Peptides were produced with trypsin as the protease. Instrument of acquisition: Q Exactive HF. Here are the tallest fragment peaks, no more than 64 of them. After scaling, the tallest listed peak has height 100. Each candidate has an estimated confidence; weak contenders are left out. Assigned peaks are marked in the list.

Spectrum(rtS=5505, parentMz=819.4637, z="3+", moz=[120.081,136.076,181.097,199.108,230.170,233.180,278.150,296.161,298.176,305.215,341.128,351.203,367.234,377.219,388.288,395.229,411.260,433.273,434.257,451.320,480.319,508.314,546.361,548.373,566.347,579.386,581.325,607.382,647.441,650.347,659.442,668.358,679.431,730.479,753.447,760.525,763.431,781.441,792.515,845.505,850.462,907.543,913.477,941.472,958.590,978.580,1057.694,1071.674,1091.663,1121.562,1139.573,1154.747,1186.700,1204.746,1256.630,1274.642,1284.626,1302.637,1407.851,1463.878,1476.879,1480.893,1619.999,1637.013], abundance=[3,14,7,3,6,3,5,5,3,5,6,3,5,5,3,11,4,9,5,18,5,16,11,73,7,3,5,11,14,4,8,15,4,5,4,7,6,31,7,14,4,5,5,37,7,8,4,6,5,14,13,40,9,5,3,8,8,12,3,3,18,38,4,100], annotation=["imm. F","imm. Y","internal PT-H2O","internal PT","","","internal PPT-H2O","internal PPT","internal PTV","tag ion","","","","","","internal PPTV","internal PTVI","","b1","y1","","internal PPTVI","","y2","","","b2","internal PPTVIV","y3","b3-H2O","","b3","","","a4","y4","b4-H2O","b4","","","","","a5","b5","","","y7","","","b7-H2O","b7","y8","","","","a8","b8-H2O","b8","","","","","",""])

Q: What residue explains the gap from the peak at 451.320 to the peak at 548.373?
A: gap=97.053; residue=proline (P); residue mass=97.053

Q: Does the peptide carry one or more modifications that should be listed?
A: Yes. To be listed: a TMTpro tag on the N-terminus, carbamidomethylation on C5 and a TMTpro tag on K16.

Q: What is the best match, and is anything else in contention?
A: (+304.21)-EFSIC(+57.02)PTYPPTVIVPK(+304.21) (confidence 0.99)

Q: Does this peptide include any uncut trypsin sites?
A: Missed sites: 0.